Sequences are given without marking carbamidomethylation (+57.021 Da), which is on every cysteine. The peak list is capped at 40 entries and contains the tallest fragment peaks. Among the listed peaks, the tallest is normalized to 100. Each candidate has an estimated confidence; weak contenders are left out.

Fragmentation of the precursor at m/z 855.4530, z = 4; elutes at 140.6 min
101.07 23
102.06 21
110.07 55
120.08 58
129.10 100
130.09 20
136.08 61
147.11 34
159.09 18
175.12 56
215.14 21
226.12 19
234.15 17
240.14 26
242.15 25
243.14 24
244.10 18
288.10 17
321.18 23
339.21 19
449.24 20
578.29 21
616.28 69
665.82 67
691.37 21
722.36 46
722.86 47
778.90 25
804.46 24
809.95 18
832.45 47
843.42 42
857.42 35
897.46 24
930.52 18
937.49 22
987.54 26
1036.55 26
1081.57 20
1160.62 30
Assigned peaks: 101.07: immonium Q, 102.06: immonium E, 110.07: immonium H, 129.10: y(1)-H2O, 130.09: y(1)-NH3, 147.11: y(1), 234.15: y(2), 242.15: b(2), 321.18: y(3), 809.95: y(14)²⁺, 987.54: y(17)²⁺
Candidate sequences:
- IQAHGDRENPDVLIEISEIKDQLLLEESSK, probability 60%

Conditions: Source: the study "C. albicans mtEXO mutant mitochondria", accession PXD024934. The sample under study is from Candida albicans. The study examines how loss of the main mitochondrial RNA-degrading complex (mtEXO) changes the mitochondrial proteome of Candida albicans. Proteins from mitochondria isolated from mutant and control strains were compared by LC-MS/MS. Sample conditions: material: isolated mitochondria; extract: FASP trypsin digest. The protease here was trypsin. Run on LTQ Orbitrap Elite, fragmented with HCD.